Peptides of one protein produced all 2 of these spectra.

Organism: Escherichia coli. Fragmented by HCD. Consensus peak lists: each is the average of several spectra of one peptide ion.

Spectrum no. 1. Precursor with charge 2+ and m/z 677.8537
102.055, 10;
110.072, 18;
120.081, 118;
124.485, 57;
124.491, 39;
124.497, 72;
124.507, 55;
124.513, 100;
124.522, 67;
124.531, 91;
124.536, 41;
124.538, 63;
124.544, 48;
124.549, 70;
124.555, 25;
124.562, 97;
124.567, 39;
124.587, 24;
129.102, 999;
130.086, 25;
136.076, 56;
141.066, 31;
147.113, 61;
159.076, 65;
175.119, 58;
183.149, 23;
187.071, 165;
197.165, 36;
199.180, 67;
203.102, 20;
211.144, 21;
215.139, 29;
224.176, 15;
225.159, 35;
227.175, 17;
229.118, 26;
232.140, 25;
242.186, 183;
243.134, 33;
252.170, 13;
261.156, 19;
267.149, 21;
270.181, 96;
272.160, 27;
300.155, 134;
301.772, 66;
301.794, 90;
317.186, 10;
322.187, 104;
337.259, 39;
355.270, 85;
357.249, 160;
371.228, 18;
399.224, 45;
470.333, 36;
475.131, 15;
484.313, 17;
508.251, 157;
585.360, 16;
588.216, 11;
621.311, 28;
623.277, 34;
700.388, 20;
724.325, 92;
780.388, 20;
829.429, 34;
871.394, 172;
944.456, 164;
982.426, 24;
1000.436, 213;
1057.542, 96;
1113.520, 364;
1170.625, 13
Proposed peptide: LKLEFTDGEFR, probability 99%
Annotation:
* 175.119 = y1
* 322.187 = y2
* 508.251 = y4
* 623.277 = y5
* 724.325 = y6
* 871.394 = y7
* 1000.436 = y8
* 1113.520 = y9
* 621.311 = y10^2+
* 242.186 = b2
* 355.270 = b3
* 484.313 = b4
* 982.426 = y8-H2O
* 224.176 = b2-H2O
* 225.159 = b2-NH3
* 337.259 = b3-H2O
* 371.228 = int KLE
* 102.055 = imm E
* 120.081 = imm F

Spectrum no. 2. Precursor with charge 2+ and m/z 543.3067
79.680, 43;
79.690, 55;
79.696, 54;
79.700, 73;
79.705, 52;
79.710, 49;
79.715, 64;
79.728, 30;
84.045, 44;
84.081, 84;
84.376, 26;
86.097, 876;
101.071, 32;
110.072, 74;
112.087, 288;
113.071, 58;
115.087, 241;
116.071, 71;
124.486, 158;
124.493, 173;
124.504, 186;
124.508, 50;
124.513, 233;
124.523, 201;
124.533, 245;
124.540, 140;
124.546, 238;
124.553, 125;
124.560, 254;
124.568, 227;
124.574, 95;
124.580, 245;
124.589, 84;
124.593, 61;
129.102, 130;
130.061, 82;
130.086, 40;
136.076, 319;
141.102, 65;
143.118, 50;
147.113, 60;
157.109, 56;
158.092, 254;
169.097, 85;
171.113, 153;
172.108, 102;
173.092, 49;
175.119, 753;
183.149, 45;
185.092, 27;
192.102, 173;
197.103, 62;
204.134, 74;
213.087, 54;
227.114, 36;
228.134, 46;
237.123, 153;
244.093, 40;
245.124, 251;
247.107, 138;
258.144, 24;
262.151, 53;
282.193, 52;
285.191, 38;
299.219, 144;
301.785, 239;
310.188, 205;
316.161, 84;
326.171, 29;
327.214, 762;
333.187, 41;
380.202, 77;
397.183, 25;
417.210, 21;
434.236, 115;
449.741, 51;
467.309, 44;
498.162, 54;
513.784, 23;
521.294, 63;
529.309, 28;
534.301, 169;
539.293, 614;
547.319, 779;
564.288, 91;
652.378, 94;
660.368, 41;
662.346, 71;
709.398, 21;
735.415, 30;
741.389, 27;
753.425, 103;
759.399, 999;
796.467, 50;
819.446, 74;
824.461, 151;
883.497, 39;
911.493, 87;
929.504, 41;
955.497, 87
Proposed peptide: LGRPDLTASR, probability 99%
Annotation:
* 175.119 = y1
* 262.151 = y2
* 333.187 = y3
* 434.236 = y4
* 547.319 = y5
* 662.346 = y6
* 759.399 = y7
* 380.202 = y7^2+
* 171.113 = b2
* 327.214 = b3
* 539.293 = b5
* 652.378 = b6
* 753.425 = b7
* 824.461 = b8
* 911.493 = b9
* 157.109 = y1-H2O
* 158.092 = y1-NH3
* 245.124 = y2-NH3
* 316.161 = y3-NH3
* 417.210 = y4-NH3
* 529.309 = y5-H2O
* 741.389 = y7-H2O
* 449.741 = y8-NH3^2+
* 955.497 = y9-NH3
* 310.188 = b3-NH3
* 735.415 = b7-H2O
* 143.118 = a2
* 299.219 = a3
* 796.467 = a8
* 883.497 = a9
* 534.301 = parent-H2O^2+
* 173.092 = int TA
* 185.092 = int PD-CO
* 213.087 = int PD
* 326.171 = int PDL
* 86.097 = imm L/I
* 112.087 = imm R-NH3

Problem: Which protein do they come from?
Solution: Enterobactin synthase component F (entF, P11454).

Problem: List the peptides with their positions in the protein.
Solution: LKLEFTDGEFR (227-237), LGRPDLTASR (814-823).

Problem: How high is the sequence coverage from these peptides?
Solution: 21 of the 1293 residues, or 2%.